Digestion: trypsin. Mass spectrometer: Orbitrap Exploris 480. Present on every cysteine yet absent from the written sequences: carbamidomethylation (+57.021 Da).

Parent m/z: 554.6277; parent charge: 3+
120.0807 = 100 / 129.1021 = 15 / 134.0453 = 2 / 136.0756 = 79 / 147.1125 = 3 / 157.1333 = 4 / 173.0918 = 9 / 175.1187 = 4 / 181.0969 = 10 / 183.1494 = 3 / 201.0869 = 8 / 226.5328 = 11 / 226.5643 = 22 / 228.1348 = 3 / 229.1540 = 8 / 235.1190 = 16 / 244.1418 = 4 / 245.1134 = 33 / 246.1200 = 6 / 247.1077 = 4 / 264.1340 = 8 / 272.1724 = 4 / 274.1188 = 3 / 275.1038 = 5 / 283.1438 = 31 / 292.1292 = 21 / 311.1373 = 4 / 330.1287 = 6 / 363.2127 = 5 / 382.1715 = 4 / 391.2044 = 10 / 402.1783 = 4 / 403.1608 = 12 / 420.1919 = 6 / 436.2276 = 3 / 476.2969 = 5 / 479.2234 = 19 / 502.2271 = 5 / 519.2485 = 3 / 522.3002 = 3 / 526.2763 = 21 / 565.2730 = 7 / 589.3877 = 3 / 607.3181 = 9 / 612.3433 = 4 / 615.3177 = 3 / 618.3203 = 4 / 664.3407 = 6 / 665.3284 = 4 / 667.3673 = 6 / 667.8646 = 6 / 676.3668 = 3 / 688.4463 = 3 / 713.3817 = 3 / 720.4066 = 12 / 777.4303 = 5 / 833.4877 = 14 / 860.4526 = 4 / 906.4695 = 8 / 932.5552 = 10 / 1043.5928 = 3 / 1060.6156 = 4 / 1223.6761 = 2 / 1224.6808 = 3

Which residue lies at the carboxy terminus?
E, glutamate.

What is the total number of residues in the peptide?
Residues: 13.

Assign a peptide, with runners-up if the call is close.
FYQYQVILKPHPE
Estimated confidence: very high

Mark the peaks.
y2 245.1134; y3 382.1715; y4 479.2234; y5 607.3181; y6 720.4066; y7 833.4877; y8 932.5552; y9 1060.6156; y10 1223.6761; y10++ 612.3433; y11++ 676.3668; b2 311.1373; y9-NH3 1043.5928; y9-NH3++ 522.3002; y11-H2O++ 667.3673; y11-NH3++ 667.8646; a2 283.1438; internal-QV 228.1348; internal-PH 235.1190; internal-YQ-CO 264.1340; internal-YQ 292.1292; internal-KPH 363.2127; internal-LKPH 476.2969; immonium F 120.0807; immonium Y 136.0756; y10 13C 1224.6808

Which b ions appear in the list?
b2.

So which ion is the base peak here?
For m/z 120.0807, the assignment is immonium F: the immonium ion of phenylalanine.